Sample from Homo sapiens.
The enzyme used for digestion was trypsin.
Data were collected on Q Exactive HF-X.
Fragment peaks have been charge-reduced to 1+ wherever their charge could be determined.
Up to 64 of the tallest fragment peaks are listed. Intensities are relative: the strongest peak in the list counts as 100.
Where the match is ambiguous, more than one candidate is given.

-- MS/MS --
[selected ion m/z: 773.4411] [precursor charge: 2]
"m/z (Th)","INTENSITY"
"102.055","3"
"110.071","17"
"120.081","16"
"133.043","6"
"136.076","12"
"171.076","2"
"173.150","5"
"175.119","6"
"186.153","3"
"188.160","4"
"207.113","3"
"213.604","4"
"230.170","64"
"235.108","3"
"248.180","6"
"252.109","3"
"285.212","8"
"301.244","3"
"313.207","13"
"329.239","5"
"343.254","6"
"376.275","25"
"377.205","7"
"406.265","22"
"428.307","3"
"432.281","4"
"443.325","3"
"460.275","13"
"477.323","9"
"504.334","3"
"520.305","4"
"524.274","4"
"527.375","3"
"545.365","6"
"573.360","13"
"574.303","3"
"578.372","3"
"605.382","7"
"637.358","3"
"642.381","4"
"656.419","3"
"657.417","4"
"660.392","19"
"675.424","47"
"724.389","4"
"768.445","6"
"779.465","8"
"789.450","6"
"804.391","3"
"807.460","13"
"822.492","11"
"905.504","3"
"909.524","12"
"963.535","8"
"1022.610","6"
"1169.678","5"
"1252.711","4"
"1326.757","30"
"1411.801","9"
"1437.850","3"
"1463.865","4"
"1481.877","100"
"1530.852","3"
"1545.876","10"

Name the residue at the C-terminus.
The residue is lysine (K).

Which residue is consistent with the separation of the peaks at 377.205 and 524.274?
That is a gap of 147.069, so it matches phenylalanine (F) (residue mass 147.068).

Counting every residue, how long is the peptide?
Residue count: 9.

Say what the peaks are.
- y1, 376.28
- y2, 477.32
- y3, 578.37
- y4, 675.42
- y5, 822.49
- y6, 909.52
- y7, 1022.61
- y8, 1169.68
- b1, 377.21
- b2, 524.27
- b3, 637.36
- b4, 724.39
- y4-H2O, 657.42
- b2-CH4SO, 460.28
- b3-CH4SO, 573.36
- b4-CH4SO, 660.39
- b5-CH4SO, 807.46
- precursor, 1545.88
- imm F, 120.08
- whole tag, 230.17

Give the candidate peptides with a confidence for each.
(tmt)-M(ox)FLSFPTTK(tmt)
Match probability: 99%